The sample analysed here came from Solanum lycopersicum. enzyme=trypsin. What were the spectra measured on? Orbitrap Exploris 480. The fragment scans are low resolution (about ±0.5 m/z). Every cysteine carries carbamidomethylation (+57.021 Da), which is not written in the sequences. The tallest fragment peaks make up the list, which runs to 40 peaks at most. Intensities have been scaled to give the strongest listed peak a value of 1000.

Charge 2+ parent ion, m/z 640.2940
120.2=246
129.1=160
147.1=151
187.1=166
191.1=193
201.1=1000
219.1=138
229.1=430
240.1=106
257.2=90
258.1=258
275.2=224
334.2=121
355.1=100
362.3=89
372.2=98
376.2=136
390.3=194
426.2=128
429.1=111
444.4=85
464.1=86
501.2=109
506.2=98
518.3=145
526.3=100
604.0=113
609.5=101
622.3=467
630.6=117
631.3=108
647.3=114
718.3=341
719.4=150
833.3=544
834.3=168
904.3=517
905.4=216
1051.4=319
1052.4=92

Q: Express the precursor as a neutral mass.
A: That works out to 1278.573 Da: (m/z − 1.00728) × 2.

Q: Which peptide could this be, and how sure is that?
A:
#1 DLFADAEQDQK (99%)

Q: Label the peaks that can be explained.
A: imm(F) (120.2); y_1-H2O (129.1); y_1 (147.1); a_2 (201.1); b_2 (229.1); y_2-H2O (257.2); y_2-NH3 (258.1); y_2 (275.2); y_3-H2O (372.2); b_3 (376.2); y_3 (390.3); b_4-H2O (429.1); y_4-NH3 (501.2); y_4 (518.3); y_9++ (526.3); precursor-H2O++ (631.3); y_5 (647.3); y_6 (718.3); y_6 13C (719.4); y_7 (833.3); y_7 13C (834.3); y_8 (904.3); y_8 13C (905.4); y_9 (1051.4); y_9 13C (1052.4)

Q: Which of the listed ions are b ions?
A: b2 and b3.

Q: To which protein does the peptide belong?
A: Vesicle-fusing ATPase (A0A3Q7FAZ1), residues 253 to 263.

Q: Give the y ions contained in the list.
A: y1, y2, y3, y4, y5, y6, y7, y8 and y9.

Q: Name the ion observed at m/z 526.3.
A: Assignment for m/z 526.3: y_9++, i.e. the last 9 residues (FADAEQDQK), charge 2+.